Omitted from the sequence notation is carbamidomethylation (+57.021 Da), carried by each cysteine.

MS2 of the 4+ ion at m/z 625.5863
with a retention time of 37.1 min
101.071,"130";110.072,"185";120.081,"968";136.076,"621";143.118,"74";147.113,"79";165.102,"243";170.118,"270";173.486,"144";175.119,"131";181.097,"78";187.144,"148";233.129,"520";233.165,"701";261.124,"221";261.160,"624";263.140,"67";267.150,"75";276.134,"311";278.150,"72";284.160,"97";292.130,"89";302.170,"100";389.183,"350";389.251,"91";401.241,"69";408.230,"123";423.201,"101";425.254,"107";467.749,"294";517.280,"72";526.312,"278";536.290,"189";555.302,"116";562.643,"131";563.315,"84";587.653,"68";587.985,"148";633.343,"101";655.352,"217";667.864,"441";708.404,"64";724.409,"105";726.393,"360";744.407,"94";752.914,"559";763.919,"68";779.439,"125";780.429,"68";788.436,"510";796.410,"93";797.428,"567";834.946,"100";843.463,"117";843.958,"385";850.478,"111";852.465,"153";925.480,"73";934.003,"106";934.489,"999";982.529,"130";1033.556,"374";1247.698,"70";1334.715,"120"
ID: LFFQPYQAGLSK(hib)VHAAEHTLR, probability 0.90
Formula: C116H175N31O31; Error: +3.6 ppm; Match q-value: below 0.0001; Measured neutral mass: 2498.316 Da; Order taken from the database: L1-F2, T19-L20
Peak labels: immonium Q 101.071, immonium H 110.072, immonium F 120.081, immonium Y 136.076, y(1) 175.119, internal-PY-CO 233.129, a(2) 233.165, internal-PY 261.124, b(2) 261.160, internal-FQ 276.134, internal-SK(hib)-H2O 284.160, internal-YQ 292.130, internal-SK(hib) 302.170, internal-QPY 389.183, y(3) 389.251, internal-SK(hib)V 401.241, b(3) 408.230, internal-FFQ 423.201, y(8)++ 467.749, y(9)++ 517.280, y(4) 526.312, b(4) 536.290, b(5) 633.343, y(5) 655.352, y(11)++ 667.864, y(12)++ 724.409, y(6) 726.393, y(13)-NH3++ 744.407, y(13)++ 752.914, y(14)-H2O++ 779.439, y(14)++ 788.436, b(6) 796.410, y(7) 797.428, y(15)-H2O++ 843.463, y(15)-NH3++ 843.958, y(15)++ 852.465, y(16)-NH3++ 925.480, y(16)++ 934.003, y(8) 934.489, y(17)++ 982.529, y(9) 1033.556, y(10) 1247.698, y(11) 1334.715

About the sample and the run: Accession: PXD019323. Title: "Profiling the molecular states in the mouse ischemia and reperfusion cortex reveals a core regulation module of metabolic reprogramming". In terms of species, the sample is from Mus musculus. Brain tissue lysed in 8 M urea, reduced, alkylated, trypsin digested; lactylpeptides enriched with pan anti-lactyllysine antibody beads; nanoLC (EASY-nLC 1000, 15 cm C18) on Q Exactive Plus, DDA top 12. The peptides come from proteins digested with trypsin. Fragment spectra were generated by HCD and measured on Q Exactive Plus.